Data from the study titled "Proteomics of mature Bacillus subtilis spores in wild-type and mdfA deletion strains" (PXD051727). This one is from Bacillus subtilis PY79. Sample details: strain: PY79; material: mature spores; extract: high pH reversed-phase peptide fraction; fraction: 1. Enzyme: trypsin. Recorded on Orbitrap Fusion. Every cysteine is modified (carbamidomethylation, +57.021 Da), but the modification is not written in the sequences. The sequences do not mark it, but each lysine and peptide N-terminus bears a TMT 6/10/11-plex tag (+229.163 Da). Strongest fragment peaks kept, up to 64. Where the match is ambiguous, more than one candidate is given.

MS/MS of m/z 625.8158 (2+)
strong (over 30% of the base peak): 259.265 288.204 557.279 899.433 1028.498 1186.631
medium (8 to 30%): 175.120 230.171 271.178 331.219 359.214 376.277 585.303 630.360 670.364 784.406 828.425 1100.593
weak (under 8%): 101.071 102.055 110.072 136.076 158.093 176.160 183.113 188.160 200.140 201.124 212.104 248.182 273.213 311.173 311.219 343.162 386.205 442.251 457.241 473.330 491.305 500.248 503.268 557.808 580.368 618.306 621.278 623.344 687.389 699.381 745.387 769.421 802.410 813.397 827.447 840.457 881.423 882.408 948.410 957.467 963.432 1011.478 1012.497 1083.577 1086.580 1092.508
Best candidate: EM[+15.9949]DINDLR, almost certain, 99%
Calculated mass: 1249.6175 Da | Share of listed intensity explained: 52% | From protein: Probable N-acetyl-alpha-D-glucosaminyl L-malate deacetylase 2 (bshB2, O31857) | Protein positions: 72-79 | Organism: Bacillus subtilis | Measured neutral mass: 1249.617 Da
Explained peaks:
288.204 y2
899.433 b6-CH4SO
557.279 b3-CH4SO
230.171 whole tag
175.120 y1
630.360 y5
331.219 a1
359.214 b1
784.406 b5-CH4SO
271.178 y2-NH3
828.425 y7-CH4SO
670.364 b4-CH4SO
621.278 b3
963.432 b6
158.093 y1-NH3
745.387 y6
442.251 b2-CH4SO
343.162 int. DIN
500.248 y4-NH3
386.205 y3-NH3
102.055 imm(E)